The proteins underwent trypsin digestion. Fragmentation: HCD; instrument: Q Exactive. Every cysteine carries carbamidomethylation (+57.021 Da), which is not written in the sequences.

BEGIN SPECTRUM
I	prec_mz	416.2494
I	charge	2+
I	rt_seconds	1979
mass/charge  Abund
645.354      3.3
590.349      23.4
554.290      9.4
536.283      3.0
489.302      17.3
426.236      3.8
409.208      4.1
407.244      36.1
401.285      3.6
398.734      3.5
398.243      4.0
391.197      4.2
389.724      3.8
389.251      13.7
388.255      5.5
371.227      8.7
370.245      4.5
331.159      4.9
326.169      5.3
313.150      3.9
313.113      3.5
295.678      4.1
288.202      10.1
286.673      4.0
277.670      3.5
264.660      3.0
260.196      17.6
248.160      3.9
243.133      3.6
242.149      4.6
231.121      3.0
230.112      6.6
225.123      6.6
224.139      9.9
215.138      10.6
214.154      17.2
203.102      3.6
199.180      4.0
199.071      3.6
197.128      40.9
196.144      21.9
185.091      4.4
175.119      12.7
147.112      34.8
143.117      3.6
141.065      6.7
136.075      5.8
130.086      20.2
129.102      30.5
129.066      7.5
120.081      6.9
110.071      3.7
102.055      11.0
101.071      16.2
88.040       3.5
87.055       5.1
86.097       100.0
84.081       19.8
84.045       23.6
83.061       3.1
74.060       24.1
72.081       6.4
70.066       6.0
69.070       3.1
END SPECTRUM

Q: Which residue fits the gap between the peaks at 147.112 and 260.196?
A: Gap of 113.084 observed, consistent with residue mass 113.084 for leucine or isoleucine (L/I).

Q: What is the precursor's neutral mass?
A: M = (m/z − 1.00728) × 2 = 830.484 Da.

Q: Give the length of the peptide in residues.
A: Residue count: 7.

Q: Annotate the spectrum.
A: 86.097 L/I immonium; 197.128 internal LT-H2O; 407.244 precursor-H2O++; 147.112 y1+; 129.102 y1-H2O+; 74.060 T immonium; 84.045 Q-NH3 immonium; 590.349 y5+; 130.086 y1-NH3+; 84.081 K-NH3 immonium; 260.196 y2+; 489.302 y4+; 214.154 a2+; 101.071 a1+; 215.138 internal LT; 224.139 b2-H2O+; 554.290 b5-H2O+; 371.227 y3-NH3+; 230.112 internal TQ; 225.123 b2-NH3+; 388.255 y3+; 326.169 b3-NH3+; 331.159 internal TTQ; 242.149 b2+; 370.245 y3-H2O+; 185.091 internal TT-H2O; 295.678 y5++; 286.673 y5-H2O++; 313.150 internal TTQ-H2O; 426.236 b4-H2O+; 203.102 internal TT

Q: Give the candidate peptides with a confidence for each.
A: {"QLTTQLK": 0.99}

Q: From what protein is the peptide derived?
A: Protein GCN20 (GCN20, P43535), residues 76 to 82.